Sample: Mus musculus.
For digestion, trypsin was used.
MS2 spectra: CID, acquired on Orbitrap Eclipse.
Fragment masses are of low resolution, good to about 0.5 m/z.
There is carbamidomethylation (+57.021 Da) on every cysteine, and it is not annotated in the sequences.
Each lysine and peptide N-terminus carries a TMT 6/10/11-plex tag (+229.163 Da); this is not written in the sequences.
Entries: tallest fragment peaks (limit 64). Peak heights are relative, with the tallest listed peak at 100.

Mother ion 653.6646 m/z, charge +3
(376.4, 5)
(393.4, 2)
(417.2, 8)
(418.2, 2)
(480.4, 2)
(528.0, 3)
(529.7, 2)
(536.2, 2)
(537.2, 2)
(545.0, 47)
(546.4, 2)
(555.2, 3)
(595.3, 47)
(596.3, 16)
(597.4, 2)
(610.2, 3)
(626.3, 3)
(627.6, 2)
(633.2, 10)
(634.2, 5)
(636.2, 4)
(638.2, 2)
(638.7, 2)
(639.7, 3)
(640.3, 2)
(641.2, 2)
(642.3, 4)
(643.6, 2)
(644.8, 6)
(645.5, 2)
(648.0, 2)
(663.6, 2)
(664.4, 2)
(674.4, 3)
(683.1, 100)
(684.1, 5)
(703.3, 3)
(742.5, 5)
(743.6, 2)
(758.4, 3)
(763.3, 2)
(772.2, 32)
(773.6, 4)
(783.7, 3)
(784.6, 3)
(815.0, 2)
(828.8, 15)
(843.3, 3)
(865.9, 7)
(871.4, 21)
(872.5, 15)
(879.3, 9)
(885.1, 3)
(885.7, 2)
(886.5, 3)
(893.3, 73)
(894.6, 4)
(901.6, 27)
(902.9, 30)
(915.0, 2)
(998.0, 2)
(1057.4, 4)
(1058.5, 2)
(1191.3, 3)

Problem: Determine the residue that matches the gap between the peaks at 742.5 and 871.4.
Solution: For a gap of 128.9, the match is glutamate (E), with residue mass 129.0.

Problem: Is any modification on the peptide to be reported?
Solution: Negative.

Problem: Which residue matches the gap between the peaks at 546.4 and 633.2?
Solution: They sit 86.8 apart, and that matches serine (S) (residue mass 87.0).

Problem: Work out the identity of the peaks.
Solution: y3 +LER at 417.2 | y4 +E at 546.4 | y5 +S at 633.2 | y8++ +WLR at 545.0 | y10++ +FE at 683.1 | b1 +Y at 393.4 | b3 +SD at 595.3 | b4 +F at 742.5 | b5 +E at 871.4 | b6 +W at 1057.4 | b10++ at 772.2 | b11++ +L at 828.8 | b12++ +E at 893.3 | y3 13C at 418.2 | b3 13C at 596.3 | y5 13C at 634.2 | b4 13C at 743.6 | b5 13C at 872.5 | b6 13C at 1058.5

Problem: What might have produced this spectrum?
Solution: YSDFEWLRSELER (confidence 99%)

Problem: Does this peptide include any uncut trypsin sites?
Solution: Missed cleavage count: 1; located after R8.

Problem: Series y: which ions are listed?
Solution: y3, y4, y5, y8 and y10.

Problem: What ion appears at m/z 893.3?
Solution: The peak at m/z 893.3 belongs to b12++, i.e. the first 12 residues (YSDFEWLRSELE), charge 2+.

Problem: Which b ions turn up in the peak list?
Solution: b1, b3, b4, b5, b6, b10, b11 and b12.